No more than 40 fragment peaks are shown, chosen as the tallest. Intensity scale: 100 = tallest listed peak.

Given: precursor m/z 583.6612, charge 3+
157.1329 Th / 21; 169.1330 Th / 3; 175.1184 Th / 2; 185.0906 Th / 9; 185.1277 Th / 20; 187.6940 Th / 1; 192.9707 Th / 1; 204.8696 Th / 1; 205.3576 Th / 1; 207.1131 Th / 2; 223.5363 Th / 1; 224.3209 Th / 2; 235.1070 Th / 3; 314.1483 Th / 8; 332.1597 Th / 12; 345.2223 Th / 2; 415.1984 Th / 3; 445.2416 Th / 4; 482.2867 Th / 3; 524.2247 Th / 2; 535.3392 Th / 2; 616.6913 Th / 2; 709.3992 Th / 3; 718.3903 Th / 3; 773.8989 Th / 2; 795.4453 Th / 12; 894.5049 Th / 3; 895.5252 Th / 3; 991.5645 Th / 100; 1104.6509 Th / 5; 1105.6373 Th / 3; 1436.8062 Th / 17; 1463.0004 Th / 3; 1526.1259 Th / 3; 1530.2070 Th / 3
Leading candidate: ALEPSFLPVAELHGLR, 99%
Modified residues: none; Chemical formula: C81H129N21O22; Calculated mass: 1747.9621 Da; Mass error: -0.2 ppm; Explained intensity: 79%; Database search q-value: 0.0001; From protein: Genetic suppressor element 1 (GSE1, Q14687); Residues: 403-418; Species: Homo sapiens; Neutral mass: 1747.962 Da; Order not fixed by the main ion series: A1-L2, E3-F6, A10-L12, G14-L15
Annotated peaks: 991.5645 y9; 157.1329 a2; 185.1277 b2; 332.1597 PSF internal; 795.4453 y7; 185.0906 PS internal; 314.1483 PSF-18 internal; 1104.6509 y10; 445.2416 PSFL internal; 235.1070 SF internal; 894.5049 y8; 482.2867 y4; 709.3992 y13-18^2; 207.1131 SF-28 internal; 175.1184 y1; 345.2223 y3

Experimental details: The specimen is from Homo sapiens. Proteins were subjected to digestion with trypsin. Instrument used: Q Exactive. Fragment peaks have been charge-reduced to 1+ wherever their charge could be determined.